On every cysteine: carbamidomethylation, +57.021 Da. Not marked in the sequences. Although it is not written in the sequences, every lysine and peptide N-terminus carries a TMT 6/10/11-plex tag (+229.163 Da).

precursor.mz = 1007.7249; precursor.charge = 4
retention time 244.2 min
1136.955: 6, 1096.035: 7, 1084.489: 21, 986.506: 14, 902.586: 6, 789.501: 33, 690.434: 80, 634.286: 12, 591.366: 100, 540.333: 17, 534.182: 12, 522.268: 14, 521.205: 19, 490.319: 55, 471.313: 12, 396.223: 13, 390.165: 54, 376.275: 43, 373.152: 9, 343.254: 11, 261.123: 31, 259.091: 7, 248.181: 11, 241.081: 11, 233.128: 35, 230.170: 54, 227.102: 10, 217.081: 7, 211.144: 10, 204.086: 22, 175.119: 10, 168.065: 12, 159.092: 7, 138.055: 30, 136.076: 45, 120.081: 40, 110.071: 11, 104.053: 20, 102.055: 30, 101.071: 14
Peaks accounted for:
376.28,y1
490.32,y2
591.37,y3
690.43,y4
789.50,y5
902.59,y6
343.25,b1
471.31,b2
540.33,b3-H3PO4
1084.49,b7-H3PO4
217.08,internal-SE
233.13,internal-YP-CO
261.12,internal-YP
390.17,internal-PYE
396.22,internal-PGLQ
521.21,internal-PYEM
634.29,internal-PYEML
101.07,imm Q
102.06,imm E
104.05,imm M
120.08,imm F
136.08,imm Y
230.17,whole tag
First choice: LQS(ph)TEFS(ph)PSGSEAGS(ph)PGLQIYPYEMLVVTNK
How sure: less likely
Competing matches: LQS(ph)TEFS(ph)PS(ph)GSEAGSPGLQIYPYEMLVVTNK (less likely); LQS(ph)TEFS(ph)PSGS(ph)EAGSPGLQIYPYEMLVVTNK (less likely); LQS(ph)TEFS(ph)PSGSEAGSPGLQIYPY(ph)EMLVVTNK (less likely)

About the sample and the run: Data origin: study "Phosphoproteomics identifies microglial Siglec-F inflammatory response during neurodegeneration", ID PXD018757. Source species: Mus musculus. Experimental condition: method: TMT labelled, phosphopeptide enrichment, LC-MS/MS. The peptides come from proteins digested with trypsin. Ion dissociation was performed by HCD.